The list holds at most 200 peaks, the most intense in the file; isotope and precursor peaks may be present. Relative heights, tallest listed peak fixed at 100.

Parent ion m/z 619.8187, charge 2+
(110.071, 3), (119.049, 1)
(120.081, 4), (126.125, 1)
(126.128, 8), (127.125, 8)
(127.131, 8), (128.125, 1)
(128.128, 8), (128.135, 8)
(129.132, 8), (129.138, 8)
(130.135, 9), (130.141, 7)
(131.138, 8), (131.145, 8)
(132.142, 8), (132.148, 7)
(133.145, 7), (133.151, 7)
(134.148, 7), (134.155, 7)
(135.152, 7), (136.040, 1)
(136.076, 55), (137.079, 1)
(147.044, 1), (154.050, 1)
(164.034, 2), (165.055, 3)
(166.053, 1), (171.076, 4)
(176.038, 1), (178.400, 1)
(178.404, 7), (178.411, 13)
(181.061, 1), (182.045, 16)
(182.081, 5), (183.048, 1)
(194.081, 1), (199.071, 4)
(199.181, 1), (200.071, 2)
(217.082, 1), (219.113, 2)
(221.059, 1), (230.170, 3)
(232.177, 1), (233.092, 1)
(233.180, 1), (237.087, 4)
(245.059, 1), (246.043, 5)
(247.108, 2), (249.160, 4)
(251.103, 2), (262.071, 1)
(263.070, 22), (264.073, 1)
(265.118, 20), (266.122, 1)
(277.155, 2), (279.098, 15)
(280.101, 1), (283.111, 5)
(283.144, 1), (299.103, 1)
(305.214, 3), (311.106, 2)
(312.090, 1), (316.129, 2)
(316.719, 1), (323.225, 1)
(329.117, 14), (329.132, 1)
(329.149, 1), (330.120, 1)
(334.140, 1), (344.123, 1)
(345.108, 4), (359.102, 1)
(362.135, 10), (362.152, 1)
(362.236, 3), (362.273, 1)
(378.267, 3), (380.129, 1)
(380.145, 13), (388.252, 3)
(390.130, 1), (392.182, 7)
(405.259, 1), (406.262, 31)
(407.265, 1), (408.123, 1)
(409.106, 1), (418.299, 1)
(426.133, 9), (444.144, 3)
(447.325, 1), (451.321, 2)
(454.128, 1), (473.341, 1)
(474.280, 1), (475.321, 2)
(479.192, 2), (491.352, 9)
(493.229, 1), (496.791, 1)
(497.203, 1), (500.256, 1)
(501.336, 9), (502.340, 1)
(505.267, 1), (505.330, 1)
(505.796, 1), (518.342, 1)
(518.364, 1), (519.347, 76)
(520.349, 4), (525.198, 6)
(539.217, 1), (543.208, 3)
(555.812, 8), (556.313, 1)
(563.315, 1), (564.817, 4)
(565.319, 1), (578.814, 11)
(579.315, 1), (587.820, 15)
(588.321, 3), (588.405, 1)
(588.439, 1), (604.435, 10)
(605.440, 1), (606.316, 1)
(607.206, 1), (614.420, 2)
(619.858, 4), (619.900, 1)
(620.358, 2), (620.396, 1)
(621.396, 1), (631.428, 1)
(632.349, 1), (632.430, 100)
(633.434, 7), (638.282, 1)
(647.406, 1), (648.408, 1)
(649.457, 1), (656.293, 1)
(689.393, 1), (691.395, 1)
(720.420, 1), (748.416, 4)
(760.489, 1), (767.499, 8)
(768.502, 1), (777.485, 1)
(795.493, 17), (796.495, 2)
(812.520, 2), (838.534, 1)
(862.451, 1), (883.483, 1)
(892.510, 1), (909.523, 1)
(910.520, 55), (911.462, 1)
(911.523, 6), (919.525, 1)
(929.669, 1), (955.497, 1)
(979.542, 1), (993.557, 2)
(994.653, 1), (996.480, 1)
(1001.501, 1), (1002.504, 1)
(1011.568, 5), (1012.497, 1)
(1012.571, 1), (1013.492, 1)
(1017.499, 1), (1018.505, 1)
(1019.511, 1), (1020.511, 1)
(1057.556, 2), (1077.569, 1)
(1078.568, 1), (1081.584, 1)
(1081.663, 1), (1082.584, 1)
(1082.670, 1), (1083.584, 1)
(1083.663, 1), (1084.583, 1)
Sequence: [TMTpro]-TILYDM[Oxidation]Y
Posterior probability: 99%
Mods: a TMTpro tag on the N-terminus and oxidation on M6 | Molecular formula: C51[13C]7H88N8[15N]2O17S | Calculated monoisotopic mass: 1237.6225 Da | Precursor error: +0.3 ppm | Backbone bonds with an ion: 6 of 6 | Source protein: Protein O-GlcNAcase (OGA, O60502) | Protein positions: 635-641 | Species: Homo sapiens | Observed mass: 1237.623 Da | Peptide ends: one end was not made by the enzyme
Matched peaks:
reporter ion 126.125
reporter ion 126.128
reporter ion 127.125
reporter ion 127.131
reporter ion 128.125
reporter ion 128.128
reporter ion 128.135
reporter ion 129.132
reporter ion 129.138
reporter ion 130.135
reporter ion 130.141
reporter ion 131.138
reporter ion 131.145
reporter ion 132.142
reporter ion 132.148
reporter ion 133.145
reporter ion 133.151
reporter ion 134.148
reporter ion 134.155
reporter ion 135.152
immonium Y 136.076
immonium Y isotope 137.079
y1 182.081
internal LY-CO 249.160
internal YD-CO 251.103
internal DM[Oxidation] 263.070
internal DM[Oxidation] isotope 264.073
y2-CH4SO 265.118
y2-CH4SO isotope 266.122
internal LY 277.155
internal YD 279.098
internal YD isotope 280.101
whole tag 305.214
y2-H2O 311.106
y2 329.117
y2 isotope 330.120
a1 378.267
y3-CH4SO 380.145
internal LYD 392.182
b1 406.262
b1 isotope 407.265
y3-H2O 426.133
y3 444.144
a2 491.352
b2-H2O 501.336
b2-H2O isotope 502.340
internal ILYD 505.267
b2 519.347
b2 isotope 520.349
internal LYDM[Oxidation] 539.217
y4-CH4SO 543.208
precursor-CH4SO^2 587.820
precursor-CH4SO^2 isotope 588.321
a3 604.435
a3 isotope 605.440
y4 607.206
b3-H2O 614.420
b3 632.430
b3 isotope 633.434
y5-CH4SO 656.293
a4 767.499
a4 isotope 768.502
b4-H2O 777.485
b4 795.493
b4 isotope 796.495
b5-H2O 892.510
b5 910.520
b5 isotope 911.523
b6-CH4SO 993.557
b6 1057.556

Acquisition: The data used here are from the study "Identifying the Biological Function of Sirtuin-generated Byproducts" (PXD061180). Sample organism: Homo sapiens. Experimental condition: strain: HCT116; material: cell lysate; extract: soluble fraction after 48-58 °C heat gradient; multiplexed treatments: water control, O-acetyl-ADP-ribose, ADP-ribose, nicotinamide, NAD, AMP (1 mM each). Proteolysis was carried out with trypsin. Which instrument and fragmentation? Orbitrap Fusion Lumos and HCD.